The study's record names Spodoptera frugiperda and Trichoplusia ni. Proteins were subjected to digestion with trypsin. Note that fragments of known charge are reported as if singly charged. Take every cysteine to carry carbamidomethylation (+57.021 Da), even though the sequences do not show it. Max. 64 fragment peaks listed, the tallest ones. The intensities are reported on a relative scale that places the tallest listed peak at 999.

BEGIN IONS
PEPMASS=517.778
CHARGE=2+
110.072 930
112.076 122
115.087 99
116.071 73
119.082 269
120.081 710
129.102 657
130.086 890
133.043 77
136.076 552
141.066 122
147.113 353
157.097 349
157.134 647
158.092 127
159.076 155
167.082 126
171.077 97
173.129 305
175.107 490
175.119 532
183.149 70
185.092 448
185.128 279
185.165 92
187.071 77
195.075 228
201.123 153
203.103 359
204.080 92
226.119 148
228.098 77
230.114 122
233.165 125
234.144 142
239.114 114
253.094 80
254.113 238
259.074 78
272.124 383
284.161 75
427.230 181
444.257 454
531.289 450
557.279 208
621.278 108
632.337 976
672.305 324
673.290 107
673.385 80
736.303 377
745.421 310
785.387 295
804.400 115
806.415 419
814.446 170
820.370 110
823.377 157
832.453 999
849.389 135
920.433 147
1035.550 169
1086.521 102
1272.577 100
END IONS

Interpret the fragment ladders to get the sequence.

With a charge of 2+, the precursor at m/z 517.778 amounts to 1033.541 Da as a neutral molecule.

y ions: C-terminus first, starting mass water plus a proton (19.018):
y1 175.119: +156.101 = R
y(n) 444.257: +269.138 = a gap, left open
y(n) 531.289: +87.032 = S
y(n) 632.337: +101.048 = T
y(n) 745.421: +113.084 = L/I
y(n) 832.453: +87.032 = S
Last y ion to MH+: 202.10 = perhaps A + M, or T + T (order unknown)

Reading, N- to C-terminus: [202.10 Da]SLTS[269.138 Da]R (unresolved stretches are given as masses). Read L as L or I.

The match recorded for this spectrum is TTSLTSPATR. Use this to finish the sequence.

- TT: calculated 202.095, observed 202.10
- PAT: calculated 269.138, observed 269.138
Peptide mass: 1033.540 Da (calculated).

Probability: 99%
Identified fragments: y1 = 175.119, y4 = 444.257, y5 = 531.289, y6 = 632.337, y7 = 745.421, y8 = 832.453, b2 = 203.103, y1-NH3 = 158.092, y4-NH3 = 427.230, y8-H2O = 814.446, b2-H2O = 185.092, b3-H2O = 272.124, a2 = 175.107